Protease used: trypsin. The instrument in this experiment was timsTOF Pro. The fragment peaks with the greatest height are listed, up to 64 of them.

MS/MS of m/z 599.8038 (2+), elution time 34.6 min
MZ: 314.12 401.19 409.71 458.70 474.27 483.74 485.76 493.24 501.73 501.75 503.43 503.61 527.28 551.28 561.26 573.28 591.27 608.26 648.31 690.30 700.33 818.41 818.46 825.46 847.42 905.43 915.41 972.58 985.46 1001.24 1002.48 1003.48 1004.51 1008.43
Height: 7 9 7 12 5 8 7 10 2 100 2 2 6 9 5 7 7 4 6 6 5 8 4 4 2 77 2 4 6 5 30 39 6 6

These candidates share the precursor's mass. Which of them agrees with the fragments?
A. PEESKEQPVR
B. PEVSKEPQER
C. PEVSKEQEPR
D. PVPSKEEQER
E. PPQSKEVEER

D = PVPSKEEQER.

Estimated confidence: 99%
Labelled peaks:
y4 561.26
y5 690.30
y6 818.41
y6^2 409.71
y7 905.43
y8 1002.48
y8^2 501.75
y9^2 551.28
y6-NH3^2 401.19
y8-NH3 985.46
y8-NH3^2 493.24